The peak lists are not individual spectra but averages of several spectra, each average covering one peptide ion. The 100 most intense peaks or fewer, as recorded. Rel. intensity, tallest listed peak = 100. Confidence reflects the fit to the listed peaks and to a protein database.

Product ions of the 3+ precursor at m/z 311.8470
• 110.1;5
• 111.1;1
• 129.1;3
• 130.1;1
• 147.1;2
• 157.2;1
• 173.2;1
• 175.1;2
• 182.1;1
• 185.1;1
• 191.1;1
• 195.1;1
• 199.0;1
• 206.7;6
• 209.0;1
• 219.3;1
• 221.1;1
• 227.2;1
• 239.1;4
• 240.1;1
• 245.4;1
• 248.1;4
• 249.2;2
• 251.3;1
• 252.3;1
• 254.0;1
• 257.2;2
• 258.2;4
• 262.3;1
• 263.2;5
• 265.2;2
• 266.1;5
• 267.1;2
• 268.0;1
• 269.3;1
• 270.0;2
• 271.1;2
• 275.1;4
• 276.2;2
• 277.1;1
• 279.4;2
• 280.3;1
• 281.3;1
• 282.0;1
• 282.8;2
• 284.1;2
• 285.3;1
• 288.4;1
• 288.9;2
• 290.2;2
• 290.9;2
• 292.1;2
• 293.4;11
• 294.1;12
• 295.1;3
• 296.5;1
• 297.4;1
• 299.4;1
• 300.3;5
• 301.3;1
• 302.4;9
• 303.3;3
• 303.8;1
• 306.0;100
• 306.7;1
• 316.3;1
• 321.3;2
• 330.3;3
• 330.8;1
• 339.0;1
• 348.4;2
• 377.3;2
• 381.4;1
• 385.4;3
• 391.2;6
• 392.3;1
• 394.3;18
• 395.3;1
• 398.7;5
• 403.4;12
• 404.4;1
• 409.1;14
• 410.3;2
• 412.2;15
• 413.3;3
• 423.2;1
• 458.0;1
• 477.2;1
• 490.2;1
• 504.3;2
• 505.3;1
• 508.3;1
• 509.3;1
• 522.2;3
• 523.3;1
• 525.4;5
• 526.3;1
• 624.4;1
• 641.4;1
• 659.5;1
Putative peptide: HTAVIHQK
Confidence in the match: 0.99
Elemental formula: C41H68N14O11
Share of listed intensity explained: 53%
Bond coverage: 6 of 7
Protein: Putative glutamate--cysteine ligase regulatory subunit (SPCC737.06c, O94246)
Organism: Schizosaccharomyces pombe
Residues the ladder does not order: A3-V4
Ions assigned:
275.1  y2
412.2  y3
525.4  y4
398.7  y7^2
239.1  b2
409.1  b4
522.2  b5
330.3  b6^2
394.3  b7^2
129.1  y1-H2O
292.1  b3-H2O
391.2  b4-H2O
306.0  parent-H2O^3
392.3  b4-H2O isotope
410.3  b4 isotope
413.3  y3 isotope
523.3  b5 isotope
526.3  y4 isotope

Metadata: The sample originates from Schizosaccharomyces pombe. The fragments were produced by CID. Low-resolution MS/MS; allow 0.5 m/z on fragment masses.